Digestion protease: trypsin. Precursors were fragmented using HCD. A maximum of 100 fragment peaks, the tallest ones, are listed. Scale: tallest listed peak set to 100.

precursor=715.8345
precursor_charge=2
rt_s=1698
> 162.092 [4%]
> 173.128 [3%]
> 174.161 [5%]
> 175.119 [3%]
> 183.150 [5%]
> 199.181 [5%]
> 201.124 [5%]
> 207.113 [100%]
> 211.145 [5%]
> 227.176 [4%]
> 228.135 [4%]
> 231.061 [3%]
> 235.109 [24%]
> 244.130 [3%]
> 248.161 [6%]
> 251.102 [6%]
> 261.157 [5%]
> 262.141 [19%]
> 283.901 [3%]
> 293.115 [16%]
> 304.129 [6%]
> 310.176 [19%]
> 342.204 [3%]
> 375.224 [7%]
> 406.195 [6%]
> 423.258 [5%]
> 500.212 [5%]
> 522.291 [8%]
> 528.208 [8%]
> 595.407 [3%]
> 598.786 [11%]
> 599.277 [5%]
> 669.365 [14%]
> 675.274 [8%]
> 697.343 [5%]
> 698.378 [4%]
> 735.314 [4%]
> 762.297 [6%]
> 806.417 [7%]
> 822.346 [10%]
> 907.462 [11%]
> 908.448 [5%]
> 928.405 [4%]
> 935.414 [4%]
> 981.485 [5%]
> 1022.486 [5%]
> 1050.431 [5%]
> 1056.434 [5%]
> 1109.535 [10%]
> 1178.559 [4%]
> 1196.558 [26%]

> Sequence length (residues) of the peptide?
Peptide length = 12 residues.

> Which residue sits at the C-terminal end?
Lysine [K].

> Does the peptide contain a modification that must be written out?
Negative.

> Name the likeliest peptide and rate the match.
SFSSDTHFFIDK, 0.99

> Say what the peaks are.
ion	m/z
a2	207.11
b2	235.11
y2-H2O	244.13
FI internal	261.16
y2	262.14
b3-H2O	304.13
y3	375.22
y4	522.29
y10 2+	598.79
y5	669.37
b7	762.30
y6	806.42
y7	907.46
y8	1022.49
b9	1056.43
y9	1109.54
y10-H2O	1178.56
y10	1196.56

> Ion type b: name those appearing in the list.
b2, b7 and b9.

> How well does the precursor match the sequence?
The m/z should be 715.8330 in theory, so the error is +2.1 ppm.

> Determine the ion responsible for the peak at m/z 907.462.
It is y7 at m/z 907.462: the last 7 residues (THFFIDK), charge 1+.

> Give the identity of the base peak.
m/z 207.113 is labelled a2, which refers to the first 2 residues (SF), charge 1+, minus CO.